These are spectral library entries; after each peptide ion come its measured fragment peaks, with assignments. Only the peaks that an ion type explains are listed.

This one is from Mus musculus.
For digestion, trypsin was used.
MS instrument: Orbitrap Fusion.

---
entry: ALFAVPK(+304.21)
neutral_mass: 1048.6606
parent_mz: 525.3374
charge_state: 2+
MZ: [120.081,157.134,185.129,191.119,219.113,332.198,403.235,451.321,548.375]
relInt: [409,206,254,78,292,468,84,235,999]
ion: ["immonium F","a2","b2","FA-CO internal","FA internal","b3","b4","y1","y2"]
Est. probability: 95%

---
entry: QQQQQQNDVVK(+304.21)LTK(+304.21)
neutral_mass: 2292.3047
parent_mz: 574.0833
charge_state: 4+
MZ: [202.083,230.078,239.115,240.098,257.125,305.215,329.147,358.137,367.174,368.158,385.184,451.322,486.196,495.233,496.217,513.244,532.379,534.359,540.377,546.394,549.383,552.370,589.914,598.917,623.291,624.276,631.445,641.302,645.464,648.450,665.454,705.964,762.986,980.421,981.413]
relInt: [96,281,536,897,848,771,117,135,394,729,562,902,148,486,307,279,333,92,159,100,754,999,75,864,168,202,103,243,134,221,366,92,110,105,103]
ion: ["ND-CO internal","ND internal","b2-H2O","b2-NH3","b2","intact tag","NDV internal","QND internal","b3-H2O","b3-NH3","b3","y1","QQND internal","b4-H2O","b4-NH3","b4","VK(+304.21) internal","y2-H2O","y4-H2O++","K(+304.21)L internal","y4++","y2","y5-H2O++","y5++","b5-H2O","b5-NH3","VVK(+304.21) internal","b5","VK(+304.21)L internal","y6++","y3","y7++","y8++","b8-H2O","b8-NH3"]
Est. probability: 99%

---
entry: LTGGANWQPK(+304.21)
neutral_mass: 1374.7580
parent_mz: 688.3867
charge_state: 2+
MZ: [141.066,159.077,159.092,186.088,187.145,197.129,198.088,215.140,216.099,243.110,254.151,273.136,287.136,300.131,301.131,305.215,311.172,315.146,329.183,372.168,372.226,382.210,400.220,429.189,451.321,496.253,497.237,514.264,548.374,658.422,659.406,676.433,682.331,683.317,700.342,811.375,862.512]
relInt: [18,14,97,53,33,15,13,40,76,31,23,67,61,38,51,66,12,24,18,13,21,24,27,36,199,13,46,15,999,85,151,28,15,22,31,10,23]
ion: ["TG-H2O internal","TG internal","immonium W","AN internal","a2","b2-H2O","TGG-H2O internal","b2","TGG internal","GAN internal","b3-H2O","NW-CO internal","TGGA internal","GGAN internal","NW internal","intact tag","b4-H2O","WQ internal","b4","ANW internal","a5","b5-H2O","b5","NWQ internal","y1","b6-H2O","b6-NH3","b6","y2","y3-H2O","y3-NH3","y3","b7-H2O","b7-NH3","b7","b8-NH3","y4"]
Est. probability: 99%

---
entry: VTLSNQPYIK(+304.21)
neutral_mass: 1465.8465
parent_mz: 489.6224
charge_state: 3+
MZ: [136.076,173.129,183.113,184.072,187.144,197.129,201.124,202.083,215.139,233.129,243.109,261.124,284.161,296.197,297.157,302.171,305.215,312.130,314.208,315.167,330.141,383.230,401.240,443.226,451.321,497.274,515.283,564.405,625.333,626.315,643.344,727.470,824.522]
relInt: [344,211,103,34,82,19,149,99,47,323,89,114,33,118,35,18,80,19,19,42,98,45,31,54,999,45,57,503,40,44,65,136,143]
ion: ["immonium Y","a2","b2-H2O","SN-H2O internal","TL-CO internal","TL-H2O internal","b2","SN internal","TL internal","PY-CO internal","NQ internal","PY internal","TLS-H2O internal","b3-H2O","LSN-H2O internal","TLS internal","intact tag","SNQ-H2O internal","b3","LSN internal","SNQ internal","b4-H2O","b4","LSNQ internal","y1","b5-H2O","b5","y2","b6-H2O","b6-NH3","b6","y3","y4"]
Est. probability: 99%

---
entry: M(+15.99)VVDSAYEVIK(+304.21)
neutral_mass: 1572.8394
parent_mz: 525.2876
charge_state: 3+
MZ: [136.076,159.077,183.113,219.117,247.112,293.114,305.215,346.180,451.321,461.206,530.230,555.279,564.406,601.265,619.277,663.473]
relInt: [507,28,38,155,202,80,40,226,999,57,50,69,453,63,110,114]
ion: ["immonium Y","SA internal","b2-CH4SO","a2","b2","YE internal","intact tag","b3","y1","b4","b5-H2O","b6-CH4SO","y2","b6-H2O","b6","y3"]
Est. probability: 99%